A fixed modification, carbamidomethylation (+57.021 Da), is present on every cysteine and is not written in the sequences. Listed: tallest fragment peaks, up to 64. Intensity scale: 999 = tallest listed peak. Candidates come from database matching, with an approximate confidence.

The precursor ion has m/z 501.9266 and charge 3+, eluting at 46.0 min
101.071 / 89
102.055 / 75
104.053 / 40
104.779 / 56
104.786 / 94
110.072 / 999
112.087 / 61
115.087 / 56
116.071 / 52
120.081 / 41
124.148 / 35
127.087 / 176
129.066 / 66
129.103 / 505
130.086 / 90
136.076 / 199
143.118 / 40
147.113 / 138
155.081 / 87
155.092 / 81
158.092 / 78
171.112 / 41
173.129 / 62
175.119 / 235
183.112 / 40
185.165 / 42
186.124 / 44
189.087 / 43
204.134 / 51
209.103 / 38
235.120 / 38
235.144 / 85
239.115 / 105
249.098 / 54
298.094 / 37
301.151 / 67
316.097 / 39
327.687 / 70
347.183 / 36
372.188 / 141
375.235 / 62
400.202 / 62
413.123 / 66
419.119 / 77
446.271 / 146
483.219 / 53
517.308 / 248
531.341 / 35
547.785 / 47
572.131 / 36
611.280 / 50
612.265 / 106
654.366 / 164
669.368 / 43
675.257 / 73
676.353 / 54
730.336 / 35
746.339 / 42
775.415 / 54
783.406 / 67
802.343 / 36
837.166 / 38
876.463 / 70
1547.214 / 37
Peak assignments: 175.119: y1 +R, 375.235: y3 +SL, 446.271: y4 +A, 517.308: y5 +A, 654.366: y6 +H, 327.687: y6++, 783.406: y7 +E, 155.081: b2 +GP, 158.092: y1-NH3, 547.785: y10-NH3++, 127.087: a2, 101.071: immonium Q, 102.055: immonium E, 110.072: immonium H, 112.087: immonium R-NH3
Assignment: GPTHQSIEHAASLR
Estimated confidence: 99%
PTMs: none; Molecular formula: C63H102N22O21; Theoretical neutral mass: 1502.7590 Da; Error: -0.7 ppm; Backbone bonds with an ion: 7 of 13; Protein: Transketolase (tkt, A0ABR4R9H4); Taxon: Bordetella bronchiseptica; Residues the ladder does not order: G1-P2, T3-I7, S12-L13

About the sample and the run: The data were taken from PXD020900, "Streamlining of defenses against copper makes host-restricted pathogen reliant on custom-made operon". organism=Bordetella bronchiseptica. Sample conditions: material: cells; medium: Stainer-Scholte medium. Enzyme: trypsin. Analysis was carried out on Q Exactive.